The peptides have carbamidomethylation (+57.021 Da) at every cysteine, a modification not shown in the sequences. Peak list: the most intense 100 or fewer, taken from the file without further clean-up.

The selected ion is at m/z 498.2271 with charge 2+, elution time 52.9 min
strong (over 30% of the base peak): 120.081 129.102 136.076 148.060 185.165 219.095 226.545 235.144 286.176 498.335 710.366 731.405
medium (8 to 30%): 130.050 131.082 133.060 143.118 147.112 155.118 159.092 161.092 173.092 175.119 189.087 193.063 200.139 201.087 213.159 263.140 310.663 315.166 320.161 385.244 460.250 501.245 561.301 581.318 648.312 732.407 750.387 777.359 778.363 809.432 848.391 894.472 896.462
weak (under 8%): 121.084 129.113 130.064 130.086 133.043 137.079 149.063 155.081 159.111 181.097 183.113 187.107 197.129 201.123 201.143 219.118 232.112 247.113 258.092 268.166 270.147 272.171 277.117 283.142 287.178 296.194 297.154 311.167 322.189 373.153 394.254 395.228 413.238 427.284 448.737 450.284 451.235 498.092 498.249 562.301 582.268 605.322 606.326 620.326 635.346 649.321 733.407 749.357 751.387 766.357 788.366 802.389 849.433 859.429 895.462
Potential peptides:
- KGEWFEAE (confidence 95%)
Modifications: none
Precursor error: +0.0 ppm
Intensity explained: 25%
Bonds covered: 5 of 7
From protein: Desulfoferrodoxin ferrous iron-binding domain protein (Ferpe_0521, H9UAW6)
Protein positions: 28-35
Organism: Fervidobacterium pennivorans
Precursor neutral mass: 994.440 Da
Identified fragments: y1 (148.060), y2 (219.095), b3 (315.166), b4 (501.245), b5 (648.312), b6 (777.359), b7 (848.391), y1-18 (130.050), y2-18 (201.087), b3-18 (297.154), a6 (749.357), int GEW (373.153), F immonium (120.081), W immonium (159.092), F immonium+i (121.084), y1+i (149.063), b5+i (649.321), b6+i (778.363)

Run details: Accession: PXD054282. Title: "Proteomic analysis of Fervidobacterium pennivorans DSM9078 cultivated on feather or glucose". This one is from Fervidobacterium pennivorans DSM 9078. Protease for the digest: trypsin. MS instrument: Orbitrap Exploris 480.